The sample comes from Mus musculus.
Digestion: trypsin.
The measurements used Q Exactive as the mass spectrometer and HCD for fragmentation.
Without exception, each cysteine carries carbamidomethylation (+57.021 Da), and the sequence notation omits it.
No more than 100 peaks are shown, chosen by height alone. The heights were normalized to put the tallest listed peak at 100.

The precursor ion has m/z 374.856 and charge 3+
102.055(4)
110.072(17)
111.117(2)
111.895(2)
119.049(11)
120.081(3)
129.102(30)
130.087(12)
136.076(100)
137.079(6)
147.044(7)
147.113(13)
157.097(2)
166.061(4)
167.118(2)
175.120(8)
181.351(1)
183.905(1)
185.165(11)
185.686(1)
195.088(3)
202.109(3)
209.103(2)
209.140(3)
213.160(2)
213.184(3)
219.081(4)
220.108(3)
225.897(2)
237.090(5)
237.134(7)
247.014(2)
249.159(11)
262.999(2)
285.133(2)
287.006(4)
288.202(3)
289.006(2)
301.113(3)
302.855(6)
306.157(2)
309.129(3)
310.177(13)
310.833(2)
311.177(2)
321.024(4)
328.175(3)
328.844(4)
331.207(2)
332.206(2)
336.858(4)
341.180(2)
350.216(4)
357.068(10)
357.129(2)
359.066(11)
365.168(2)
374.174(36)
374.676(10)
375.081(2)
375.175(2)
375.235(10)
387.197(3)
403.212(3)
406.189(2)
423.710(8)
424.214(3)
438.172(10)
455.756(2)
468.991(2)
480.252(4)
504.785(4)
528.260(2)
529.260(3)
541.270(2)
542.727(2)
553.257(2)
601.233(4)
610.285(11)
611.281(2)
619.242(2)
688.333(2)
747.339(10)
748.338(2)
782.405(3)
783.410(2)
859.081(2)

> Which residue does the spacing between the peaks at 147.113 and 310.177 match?
With a residue mass of 163.063, tyrosine (Y) matches the gap of 163.064.

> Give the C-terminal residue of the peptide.
Lysine (K).

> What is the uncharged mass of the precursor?
That works out to 1121.546 Da: (m/z − 1.00728) × 3.

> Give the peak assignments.
147.113 = y1 +K, 310.177 = y2 +Y, 553.257 = y4 +NE, 610.285 = y5 +G, 747.339 = y6 +H, 423.710 = y7(2+) +V, 480.252 = y8(2+) +L, 129.102 = y1-H2O, 130.087 = y1-NH3, 365.168 = y6-H2O(2+), 249.159 = a2, 185.165 = internal-LV-CO, 195.088 = internal-HG, 209.140 = internal-VH-CO, 213.160 = internal-LV, 237.134 = internal-VH, 301.113 = internal-GNE, 309.129 = internal-HGN, 350.216 = internal-LVH, 438.172 = internal-HGNE, 102.055 = imm. E, 110.072 = imm. H, 136.076 = imm. Y, 137.079 = imm. Y 13C, 311.177 = y2 13C, 424.214 = y7(2+) 13C, 748.338 = y6 13C

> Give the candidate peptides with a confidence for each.
1) YLVHGNEYK [0.99]

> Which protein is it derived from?
E3 ubiquitin-protein ligase RNF213 (Rnf213, E9Q555), residues 4273 to 4281 (not unique: other genes encoding it, 1).

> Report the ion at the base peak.
You are looking at imm. Y at m/z 136.076, which corresponds to the immonium ion of tyrosine.

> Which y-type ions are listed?
y1, y2, y4, y5, y6, y7 and y8.